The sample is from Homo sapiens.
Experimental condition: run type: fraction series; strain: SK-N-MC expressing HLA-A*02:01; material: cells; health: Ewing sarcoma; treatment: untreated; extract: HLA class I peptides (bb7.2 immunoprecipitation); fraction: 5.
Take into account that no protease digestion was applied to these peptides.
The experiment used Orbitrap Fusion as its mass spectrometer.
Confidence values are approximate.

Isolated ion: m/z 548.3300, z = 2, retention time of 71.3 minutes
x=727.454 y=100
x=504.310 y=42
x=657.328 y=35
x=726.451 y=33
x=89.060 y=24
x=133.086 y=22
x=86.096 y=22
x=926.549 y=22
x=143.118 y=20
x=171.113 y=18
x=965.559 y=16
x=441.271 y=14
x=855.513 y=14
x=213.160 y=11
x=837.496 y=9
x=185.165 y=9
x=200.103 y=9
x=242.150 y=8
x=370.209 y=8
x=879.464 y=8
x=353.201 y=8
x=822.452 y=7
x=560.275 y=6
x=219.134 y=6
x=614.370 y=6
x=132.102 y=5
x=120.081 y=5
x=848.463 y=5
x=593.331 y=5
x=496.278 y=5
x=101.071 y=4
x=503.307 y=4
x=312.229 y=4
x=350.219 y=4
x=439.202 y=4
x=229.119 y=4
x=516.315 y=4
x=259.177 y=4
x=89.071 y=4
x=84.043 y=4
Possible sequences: {"GLAQPLRVEL": "70%", "LGAQPLRDLI": "25%"}
Observed mass: 1094.645 Da
Annotated peaks under the best match:
ion	m/z
imm. E-18	84.043
imm. L/I	86.096
imm. Q	101.071
y1	132.102
a2	143.118
b2	171.113
b3	242.150
b4	370.209
y4	516.315
y6	726.451